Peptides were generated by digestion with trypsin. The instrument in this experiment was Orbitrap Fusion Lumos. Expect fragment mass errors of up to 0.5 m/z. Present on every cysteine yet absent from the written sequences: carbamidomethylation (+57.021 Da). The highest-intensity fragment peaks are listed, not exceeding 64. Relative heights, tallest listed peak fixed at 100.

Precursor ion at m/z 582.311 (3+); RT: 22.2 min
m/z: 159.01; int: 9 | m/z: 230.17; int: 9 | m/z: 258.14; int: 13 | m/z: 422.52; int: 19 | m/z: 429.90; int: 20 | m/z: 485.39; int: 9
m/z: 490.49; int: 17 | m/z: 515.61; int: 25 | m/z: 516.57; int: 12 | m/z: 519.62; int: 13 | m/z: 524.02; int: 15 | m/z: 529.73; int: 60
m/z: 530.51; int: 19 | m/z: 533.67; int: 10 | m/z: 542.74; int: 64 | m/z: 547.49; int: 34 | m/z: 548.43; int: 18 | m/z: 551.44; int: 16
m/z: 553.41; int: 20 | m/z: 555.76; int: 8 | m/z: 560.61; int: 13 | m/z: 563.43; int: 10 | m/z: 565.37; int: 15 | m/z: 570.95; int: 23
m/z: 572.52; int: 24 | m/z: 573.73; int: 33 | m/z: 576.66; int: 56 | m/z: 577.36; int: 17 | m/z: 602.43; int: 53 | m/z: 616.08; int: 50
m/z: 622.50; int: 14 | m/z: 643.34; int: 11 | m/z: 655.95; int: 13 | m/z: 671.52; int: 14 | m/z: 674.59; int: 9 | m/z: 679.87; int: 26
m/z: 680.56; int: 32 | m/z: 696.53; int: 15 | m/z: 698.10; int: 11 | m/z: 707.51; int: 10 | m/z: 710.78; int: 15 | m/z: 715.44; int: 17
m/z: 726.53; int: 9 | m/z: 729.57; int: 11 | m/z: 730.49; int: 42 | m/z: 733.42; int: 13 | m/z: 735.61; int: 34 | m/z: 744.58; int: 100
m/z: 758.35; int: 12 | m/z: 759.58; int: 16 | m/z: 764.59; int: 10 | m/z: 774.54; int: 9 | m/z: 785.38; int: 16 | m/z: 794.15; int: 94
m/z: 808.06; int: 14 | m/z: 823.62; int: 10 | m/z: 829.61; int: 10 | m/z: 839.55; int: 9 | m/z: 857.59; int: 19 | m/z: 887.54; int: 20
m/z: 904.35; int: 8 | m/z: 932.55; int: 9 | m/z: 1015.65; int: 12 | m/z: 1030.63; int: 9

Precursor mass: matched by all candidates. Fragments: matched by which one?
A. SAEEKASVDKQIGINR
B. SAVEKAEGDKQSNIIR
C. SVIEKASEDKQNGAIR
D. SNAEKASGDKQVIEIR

B, peptide SAVEKAEGDKQSNIIR. Matches among the b and y ions: 9 for A, 17 for B, 7 for C and 5 for D.

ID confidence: 99%
Ion assignments: 744.58: y13++, 794.15: y14++, 529.73: y14+++, 576.66: precursor-H2O+++, 602.43: y5+, 616.08: y11++ or b12++, 730.49: y6+, 735.61: y13-H2O++, 572.52: b11++, 887.54: b9+, 429.90: y7++, 715.44: b7+, 1015.65: b10+, 729.57: b14++, 829.61: y15++, 563.43: b11-H2O++, 230.17: a3+, 1030.63: y9+